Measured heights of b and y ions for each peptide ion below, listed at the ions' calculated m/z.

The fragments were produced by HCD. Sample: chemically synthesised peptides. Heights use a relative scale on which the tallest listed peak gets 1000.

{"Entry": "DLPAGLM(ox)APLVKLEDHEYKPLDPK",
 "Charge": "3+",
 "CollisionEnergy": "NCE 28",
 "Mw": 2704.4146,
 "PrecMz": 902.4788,
 "peakList": [[147.113, 36, "y1"], [229.118, 89, "b2"], [244.166, 1000, "y2"], [326.171, 89, "b3"], [359.193, 18, "y3"], [397.208, 36, "b4"], [454.230, 54, "b5"], [563.798, 36, "y9 2+"], [567.314, 36, "b6"], [569.329, 107, "y5"], [714.349, 18, "b7"], [860.488, 36, "y7"], [961.025, 89, "y16 2+"], [989.530, 18, "y8"], [996.544, 54, "y17 2+"], [1069.054, 36, "b19 2+"], [1070.061, 125, "y18 2+"], [1117.580, 268, "b20 2+"], [1126.603, 54, "y19 2+"], [1155.114, 71, "y20 2+"], [1231.635, 54, "b22 2+"], [1239.159, 36, "y22 2+"]]}

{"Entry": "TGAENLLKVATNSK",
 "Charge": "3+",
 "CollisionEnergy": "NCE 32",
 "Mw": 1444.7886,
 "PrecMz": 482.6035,
 "peakList": [[147.113, 100, "y1"], [159.076, 320, "b2"], [230.114, 50, "b3"], [234.145, 90, "y2"], [348.188, 70, "y3"], [374.222, 60, "y7 2+"], [430.764, 30, "y8 2+"], [449.235, 140, "y4"], [463.769, 40, "b9 2+"], [487.306, 40, "y9 2+"], [499.287, 40, "b10 2+"], [520.273, 280, "y5"], [544.327, 180, "y10 2+"], [586.283, 40, "b6"], [608.848, 290, "y11 2+"], [619.341, 370, "y6"], [644.367, 570, "y12 2+"], [672.878, 1000, "y13 2+"], [747.436, 330, "y7"], [860.520, 250, "y8"], [926.531, 20, "b9"], [973.604, 60, "y9"], [997.568, 30, "b10"], [1087.647, 50, "y10"]]}

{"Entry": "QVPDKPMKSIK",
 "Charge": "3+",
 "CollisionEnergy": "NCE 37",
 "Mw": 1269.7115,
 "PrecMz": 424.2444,
 "peakList": [[147.113, 509, "y1"], [228.134, 88, "b2"], [260.197, 140, "y2"], [347.229, 316, "y3"], [352.212, 123, "y6 2+"], [416.260, 105, "y7 2+"], [473.773, 70, "y8 2+"], [475.324, 228, "y4"], [522.299, 175, "y9 2+"], [606.364, 175, "y5"], [703.417, 1000, "y6"], [831.512, 140, "y7"], [946.539, 140, "y8"]]}

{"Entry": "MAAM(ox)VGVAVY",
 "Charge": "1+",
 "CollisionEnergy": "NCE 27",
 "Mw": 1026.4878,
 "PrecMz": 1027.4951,
 "peakList": [[203.085, 20, "b2"], [274.122, 130, "b3"], [281.150, 30, "y2"], [352.187, 10, "y3"], [421.157, 630, "b4"], [520.226, 440, "b5"], [577.247, 550, "b6"], [607.345, 80, "y6"], [676.316, 710, "b7"], [747.353, 1000, "b8"], [825.417, 20, "y8"], [846.421, 400, "b9"]]}

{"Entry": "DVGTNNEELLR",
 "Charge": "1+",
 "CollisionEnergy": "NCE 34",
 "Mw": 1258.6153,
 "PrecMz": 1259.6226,
 "peakList": [[175.119, 560, "y1"], [288.203, 60, "y2"], [401.287, 270, "y3"], [530.330, 220, "y4"], [659.372, 60, "y5"], [730.300, 80, "b7"], [773.415, 90, "y6"], [859.343, 80, "b8"], [972.427, 50, "b9"], [1144.596, 1000, "y10"]]}

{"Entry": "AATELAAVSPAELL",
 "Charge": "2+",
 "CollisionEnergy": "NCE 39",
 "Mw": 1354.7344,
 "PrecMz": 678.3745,
 "peakList": [[132.102, 650, "y1"], [143.081, 280, "b2"], [244.129, 380, "b3"], [245.186, 1000, "y2"], [373.172, 430, "b4"], [374.229, 50, "y3"], [486.256, 630, "b5"], [542.318, 490, "y5"], [557.293, 820, "b6"], [628.330, 670, "b7"], [629.350, 330, "y6"], [727.398, 180, "b8"], [814.430, 80, "b9"]]}

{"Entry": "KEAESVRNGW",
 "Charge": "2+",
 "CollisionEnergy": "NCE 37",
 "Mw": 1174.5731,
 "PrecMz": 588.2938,
 "peakList": [[205.097, 40, "y1"], [258.145, 70, "b2"], [262.119, 30, "y2"], [329.182, 20, "b3"], [376.162, 10, "y3"], [458.225, 10, "b4"], [532.263, 90, "y4"], [631.331, 80, "y5"], [644.325, 10, "b6"], [718.363, 360, "y6"], [800.426, 10, "b7"], [847.406, 240, "y7"], [918.443, 1000, "y8"], [1047.485, 750, "y9"]]}

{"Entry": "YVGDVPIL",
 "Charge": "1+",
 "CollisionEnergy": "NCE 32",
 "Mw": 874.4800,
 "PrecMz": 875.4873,
 "peakList": [[245.186, 130, "y2"], [263.139, 370, "b2"], [320.160, 60, "b3"], [342.239, 1000, "y3"], [435.187, 700, "b4"], [441.307, 70, "y4"], [534.256, 110, "b5"], [631.309, 20, "b6"]]}

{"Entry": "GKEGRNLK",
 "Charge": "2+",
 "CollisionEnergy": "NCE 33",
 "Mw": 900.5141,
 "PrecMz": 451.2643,
 "peakList": [[147.113, 410, "y1"], [186.124, 260, "b2"], [260.197, 40, "y2"], [315.166, 100, "b3"], [321.670, 30, "b6 2+"], [358.706, 50, "y6 2+"], [374.240, 50, "y3"], [378.212, 70, "b7 2+"], [422.754, 130, "y7 2+"], [528.289, 30, "b5"], [587.362, 430, "y5"], [642.332, 120, "b6"], [716.405, 1000, "y6"], [755.416, 100, "b7"]]}

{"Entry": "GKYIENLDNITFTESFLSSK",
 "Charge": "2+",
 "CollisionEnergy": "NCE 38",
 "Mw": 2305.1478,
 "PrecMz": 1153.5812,
 "peakList": [[147.113, 290, "y1"], [186.124, 980, "b2"], [234.145, 490, "y2"], [321.177, 1000, "y3"], [349.187, 920, "b3"], [434.261, 690, "y4"], [462.271, 360, "b4"], [581.329, 340, "y5"], [591.314, 280, "b5"], [668.361, 590, "y6"], [705.357, 160, "b6"], [797.404, 320, "y7"], [801.406, 50, "y14 2+"], [818.441, 60, "b7"], [898.452, 330, "y8"], [1045.520, 280, "y9"], [1146.568, 450, "y10"], [1488.722, 60, "y13"]]}

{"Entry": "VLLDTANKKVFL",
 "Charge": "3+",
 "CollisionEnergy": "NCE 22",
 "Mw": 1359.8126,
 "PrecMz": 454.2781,
 "peakList": [[213.160, 130, "b2"], [279.170, 20, "y2"], [460.782, 50, "y8 2+"], [518.295, 80, "y9 2+"], [574.837, 1000, "y10 2+"], [631.379, 370, "y11 2+"]]}

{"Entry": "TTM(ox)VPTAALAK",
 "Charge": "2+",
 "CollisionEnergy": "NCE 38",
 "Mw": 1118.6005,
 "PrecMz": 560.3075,
 "peakList": [[147.113, 380, "y1"], [203.103, 140, "b2"], [218.150, 190, "y2"], [331.234, 170, "y3"], [336.208, 30, "y7 2+"], [350.138, 160, "b3"], [402.271, 130, "y4"], [473.308, 140, "y5"], [574.356, 100, "y6"], [671.409, 1000, "y7"], [770.477, 220, "y8"], [917.512, 60, "y9"]]}

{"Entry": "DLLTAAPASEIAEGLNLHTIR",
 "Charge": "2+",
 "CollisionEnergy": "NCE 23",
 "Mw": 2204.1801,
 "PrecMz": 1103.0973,
 "peakList": [[175.119, 200, "y1"], [514.287, 200, "b5"], [585.324, 800, "b6"], [810.939, 1000, "y15 2+"], [846.457, 400, "y16 2+"], [923.542, 200, "y8"], [932.500, 400, "y18 2+"], [989.042, 200, "y19 2+"], [1045.584, 200, "y20 2+"], [1123.622, 200, "y10"]]}

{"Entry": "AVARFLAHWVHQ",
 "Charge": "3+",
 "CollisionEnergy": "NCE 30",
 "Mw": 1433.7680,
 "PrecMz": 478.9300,
 "peakList": [[147.076, 1000, "y1"], [171.113, 150, "b2"], [242.150, 110, "b3"], [273.163, 30, "b5 2+"], [284.135, 570, "y2"], [353.675, 320, "y5 2+"], [383.204, 260, "y3"], [389.193, 60, "y6 2+"], [398.251, 60, "b4"], [433.753, 520, "b8 2+"], [526.793, 460, "b9 2+"], [545.319, 110, "b5"], [569.283, 430, "y4"], [576.327, 420, "b10 2+"], [597.320, 40, "y9 2+"], [632.839, 400, "y10 2+"], [644.857, 340, "b11 2+"], [658.404, 210, "b6"], [682.373, 80, "y11 2+"], [706.342, 160, "y5"], [729.441, 940, "b7"], [777.379, 50, "y6"], [866.500, 280, "b8"], [1052.579, 30, "b9"], [1151.647, 230, "b10"]]}